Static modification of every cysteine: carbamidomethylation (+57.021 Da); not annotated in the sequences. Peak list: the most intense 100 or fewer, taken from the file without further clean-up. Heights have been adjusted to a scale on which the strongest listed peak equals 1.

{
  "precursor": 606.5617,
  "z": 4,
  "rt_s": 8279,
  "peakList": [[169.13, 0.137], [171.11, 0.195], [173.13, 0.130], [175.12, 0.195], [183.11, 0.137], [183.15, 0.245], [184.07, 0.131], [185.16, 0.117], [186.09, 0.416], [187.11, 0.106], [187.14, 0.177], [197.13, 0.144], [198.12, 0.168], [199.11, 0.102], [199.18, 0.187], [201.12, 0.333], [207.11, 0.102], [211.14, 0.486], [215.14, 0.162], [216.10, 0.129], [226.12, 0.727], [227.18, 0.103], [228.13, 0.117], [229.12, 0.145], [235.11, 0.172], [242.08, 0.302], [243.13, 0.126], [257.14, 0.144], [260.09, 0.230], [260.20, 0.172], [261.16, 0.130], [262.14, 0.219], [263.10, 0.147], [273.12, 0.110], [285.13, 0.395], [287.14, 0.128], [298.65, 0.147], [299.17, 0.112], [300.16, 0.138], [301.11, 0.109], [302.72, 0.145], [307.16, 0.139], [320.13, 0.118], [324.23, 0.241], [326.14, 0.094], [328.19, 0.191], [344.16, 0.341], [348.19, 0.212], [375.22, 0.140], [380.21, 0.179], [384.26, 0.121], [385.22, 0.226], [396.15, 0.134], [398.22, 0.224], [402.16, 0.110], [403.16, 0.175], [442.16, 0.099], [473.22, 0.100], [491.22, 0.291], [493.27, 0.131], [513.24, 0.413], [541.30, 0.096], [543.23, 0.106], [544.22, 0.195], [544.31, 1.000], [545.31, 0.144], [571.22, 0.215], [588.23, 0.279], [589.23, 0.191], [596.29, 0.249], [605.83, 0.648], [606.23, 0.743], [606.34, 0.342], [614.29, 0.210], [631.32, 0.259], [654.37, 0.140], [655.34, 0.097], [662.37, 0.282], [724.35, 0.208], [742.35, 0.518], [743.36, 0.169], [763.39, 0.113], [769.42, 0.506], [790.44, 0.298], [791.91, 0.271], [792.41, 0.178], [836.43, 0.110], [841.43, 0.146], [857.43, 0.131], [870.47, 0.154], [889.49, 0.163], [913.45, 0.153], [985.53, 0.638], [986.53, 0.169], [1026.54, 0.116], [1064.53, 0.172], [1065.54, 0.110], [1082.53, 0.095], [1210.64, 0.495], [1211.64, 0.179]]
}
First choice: HFLDTQVGSDLPQPIRDELDK [99%]
Molecular formula: C106H167N29O36; Precursor error: +2.0 ppm; Taxon: Caenorhabditis elegans; Order not shown by the fragments: H1-F2, S9-D10, P12-Q13, P14-E18, D20-K21
Ions assigned:
- 242.08: int GSD-H2O
- 257.14: a2
- 260.09: int GSD
- 262.14: y2
- 285.13: b2
- 298.65: b5-H2O++
- 375.22: y3
- 380.21: b3-H2O
- 398.22: b3
- 493.27: y8++
- 513.24: b4
- 596.29: b5-H2O
- 614.29: b5
- 662.37: y11++
- 724.35: b6-H2O
- 742.35: b6
- 743.36: b6 isotope
- 763.39: y13++
- 791.91: y14++
- 792.41: y14++ isotope
- 841.43: b7
- 870.47: y7-H2O
- 985.53: y8
- 986.53: y8 isotope
- 1210.64: y10
- 1211.64: y10 isotope
Looks chimeric with: AGLGIEIYMTPQPVSNK, 3+, precursor 606.66. Ions: b4 299.17, y3 348.19, b6 541.30, y5 544.31, y7 769.42

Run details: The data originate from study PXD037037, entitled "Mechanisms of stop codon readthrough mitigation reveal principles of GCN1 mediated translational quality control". Species listed for the study: Caenorhabditis elegans and Homo sapiens. Enzymatic digestion was performed using trypsin. Note that the data were acquired on Q Exactive HF with HCD fragmentation.